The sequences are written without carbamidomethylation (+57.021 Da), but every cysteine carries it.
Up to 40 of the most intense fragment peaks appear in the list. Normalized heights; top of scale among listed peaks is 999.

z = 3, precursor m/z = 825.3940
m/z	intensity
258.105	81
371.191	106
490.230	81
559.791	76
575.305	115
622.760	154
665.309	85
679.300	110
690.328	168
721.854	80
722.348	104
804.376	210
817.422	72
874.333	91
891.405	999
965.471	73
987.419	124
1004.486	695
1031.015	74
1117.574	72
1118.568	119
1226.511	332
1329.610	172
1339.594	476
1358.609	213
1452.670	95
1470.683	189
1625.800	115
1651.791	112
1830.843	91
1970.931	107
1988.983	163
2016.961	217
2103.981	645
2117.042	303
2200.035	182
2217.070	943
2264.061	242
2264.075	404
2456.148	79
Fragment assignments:
575.305 → y5
690.328 → y6
804.376 → y7
891.405 → y8
1004.486 → y9
1117.574 → y10
1830.843 → y16
965.471 → y17(2+)
2016.961 → y18
2103.981 → y19
2217.070 → y20
258.105 → b2
371.191 → b3
622.760 → b11(2+)
679.300 → b12(2+)
1470.683 → b13
2200.035 → y20-NH3
1226.511 → b11-H2O
1339.594 → b12-H2O
1452.670 → b13-H2O
Peptide matches:
1. EQLSSVTHSCDLLLSNDEAEVK (almost certain, 99%)
Chemical formula: C102H168N28O41S; Mass error: -1.6 ppm; Bonds covered: 12 of 21; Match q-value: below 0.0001; Source protein: Apolipoprotein B (APOB, A0A673Z788); Protein positions: 3577-3598; Neutral mass: 2473.160 Da; Order not shown by the fragments: E1-Q2, T7-D11, E18-K22

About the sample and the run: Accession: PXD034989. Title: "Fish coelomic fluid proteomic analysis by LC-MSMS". Proteins were proteolysed with trypsin. The instrument in this experiment was timsTOF Pro.